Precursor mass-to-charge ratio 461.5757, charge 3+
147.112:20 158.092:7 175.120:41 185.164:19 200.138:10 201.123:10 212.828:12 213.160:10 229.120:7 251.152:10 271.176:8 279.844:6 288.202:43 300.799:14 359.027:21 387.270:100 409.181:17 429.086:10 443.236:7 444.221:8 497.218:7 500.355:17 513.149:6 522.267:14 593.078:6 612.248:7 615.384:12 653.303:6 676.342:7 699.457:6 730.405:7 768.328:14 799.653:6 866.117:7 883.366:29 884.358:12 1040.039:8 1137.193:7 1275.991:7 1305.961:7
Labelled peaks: 175.12 is y1; 288.20 is y2; 387.27 is y3; 500.36 is y4; 615.38 is y5; 730.41 is y6; 409.18 is b4; 522.27 is b5; 653.30 is b6; 768.33 is b7; 883.37 is b8; 158.09 is y1-NH3; 271.18 is y2-NH3; 185.16 is int. IV-CO; 213.16 is int. IV; 497.22 is int. HLMD
Proposed sequence: DGVHLMDDIVIR [0.99]
PTMs: none
Molecular formula: C59H99N17O19S
Calculated monoisotopic mass: 1381.7024 Da
Precursor mass error: +2.1 ppm
Matched intensity: 62%
Cleavages seen: 8 of 11
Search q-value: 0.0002
Neutral mass: 1381.705 Da
Order not shown by the fragments: D1-H4

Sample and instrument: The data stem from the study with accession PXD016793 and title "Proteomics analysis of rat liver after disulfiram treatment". The material is from Rattus norvegicus. Experimental condition: strain: Sprague-Dawley; material: liver; treatment: none (standard diet alone); dose: 0 mg/kg body weight; medium: standard diet; time: 12 weeks. Protein digestion was performed with trypsin. Precursors were fragmented using HCD; instrument: Q Exactive.